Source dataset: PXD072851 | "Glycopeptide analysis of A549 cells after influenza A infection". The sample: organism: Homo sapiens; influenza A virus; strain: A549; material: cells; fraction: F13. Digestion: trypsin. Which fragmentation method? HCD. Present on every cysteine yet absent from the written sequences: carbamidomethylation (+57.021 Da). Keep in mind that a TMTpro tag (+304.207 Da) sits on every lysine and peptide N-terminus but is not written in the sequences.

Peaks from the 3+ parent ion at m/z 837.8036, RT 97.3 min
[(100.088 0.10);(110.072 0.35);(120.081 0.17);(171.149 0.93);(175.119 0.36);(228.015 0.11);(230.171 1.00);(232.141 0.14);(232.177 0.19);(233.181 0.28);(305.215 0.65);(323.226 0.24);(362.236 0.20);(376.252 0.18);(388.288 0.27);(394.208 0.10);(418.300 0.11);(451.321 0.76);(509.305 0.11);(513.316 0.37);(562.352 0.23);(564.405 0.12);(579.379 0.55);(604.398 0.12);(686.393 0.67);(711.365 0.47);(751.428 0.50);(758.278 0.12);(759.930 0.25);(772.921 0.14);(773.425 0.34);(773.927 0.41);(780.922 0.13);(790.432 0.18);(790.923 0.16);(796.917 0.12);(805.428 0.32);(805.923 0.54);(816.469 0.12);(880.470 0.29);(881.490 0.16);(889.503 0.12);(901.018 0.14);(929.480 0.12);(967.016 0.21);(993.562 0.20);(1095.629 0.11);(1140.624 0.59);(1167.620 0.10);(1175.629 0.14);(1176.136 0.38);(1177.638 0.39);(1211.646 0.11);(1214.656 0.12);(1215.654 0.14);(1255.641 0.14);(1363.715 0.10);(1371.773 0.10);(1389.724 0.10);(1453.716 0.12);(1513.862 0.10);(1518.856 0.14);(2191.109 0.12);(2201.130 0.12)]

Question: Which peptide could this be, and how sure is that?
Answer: {"GFSDKLDFLEGDQK": 0.99}

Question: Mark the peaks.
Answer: 120.081: immonium F | 305.215: tag ion | 362.236: b(1) | 451.321: y(1) | 509.305: b(2) | 562.352: y(2)-NH3 | 579.379: y(2) | 686.393: b(7) 2+ | 711.365: b(4) | 751.428: y(4) | 759.930: b(8) 2+ | 816.469: b(9) 2+ | 880.470: y(5) | 901.018: y(10) 2+ | 967.016: b(12) 2+ | 993.562: y(6) | 1140.624: y(7) | 1255.641: y(8) | 1371.773: b(7) | 1518.856: b(8)

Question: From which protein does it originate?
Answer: Probable rRNA-processing protein EBP2 (EBNA1BP2, Q99848, Homo sapiens), residues 205 to 218.

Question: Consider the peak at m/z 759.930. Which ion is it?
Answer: The peak at m/z 759.930 comes from b(8) 2+, that is, the first 8 residues (GFSDKLDF), charge 2+.

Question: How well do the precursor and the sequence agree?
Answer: That is an error of +2.0 ppm, since the calculated m/z is 837.8019.

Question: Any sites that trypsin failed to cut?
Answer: Missed cleavage count: 1; located after K5.